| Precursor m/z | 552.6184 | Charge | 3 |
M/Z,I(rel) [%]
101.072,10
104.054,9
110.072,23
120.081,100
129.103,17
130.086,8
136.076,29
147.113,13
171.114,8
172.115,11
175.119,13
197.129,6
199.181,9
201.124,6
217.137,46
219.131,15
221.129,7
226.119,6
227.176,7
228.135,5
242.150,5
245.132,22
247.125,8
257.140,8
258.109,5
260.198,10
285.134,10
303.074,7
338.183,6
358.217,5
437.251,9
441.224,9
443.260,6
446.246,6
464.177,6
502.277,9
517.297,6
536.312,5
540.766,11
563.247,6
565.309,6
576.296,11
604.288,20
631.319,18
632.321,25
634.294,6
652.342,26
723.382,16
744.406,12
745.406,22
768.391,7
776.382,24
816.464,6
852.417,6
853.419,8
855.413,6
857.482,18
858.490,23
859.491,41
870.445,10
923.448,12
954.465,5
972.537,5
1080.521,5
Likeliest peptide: QIQESVTFASQVYR (99%)
PTMs: none
Calculated mass: 1654.8315 Da
Error: +1.1 ppm
Explained intensity: 31%
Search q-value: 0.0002
Species: Homo sapiens
Order not shown by the fragments: Q1-I2, Q3-T7
Marked peaks:
y1	175.119
y2	338.183
y3	437.251
y3 2+	219.131
y4	565.309
y5	652.342
y6	723.382
y7	870.445
b2	242.150
y7-NH3	853.419
y8-NH3	954.465
b7-H2O	768.391
a1	101.072
Imm-F	120.081
Imm-Y	136.076
Apparently also in the isolation window: MILLEVNNR (2+, m/z 551.31): b2 245.132, b3 358.217, y4 502.277, y5 631.319, y6 744.406, y7 857.482

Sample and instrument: The sample is from Homo sapiens. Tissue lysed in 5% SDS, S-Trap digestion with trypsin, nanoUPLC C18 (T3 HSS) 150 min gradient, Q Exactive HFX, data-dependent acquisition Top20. Experimental condition: material: brain tissue; clinical group: idiopathic Parkinson's disease. Enzyme used for proteolysis: trypsin. Peptide fragmentation: HCD.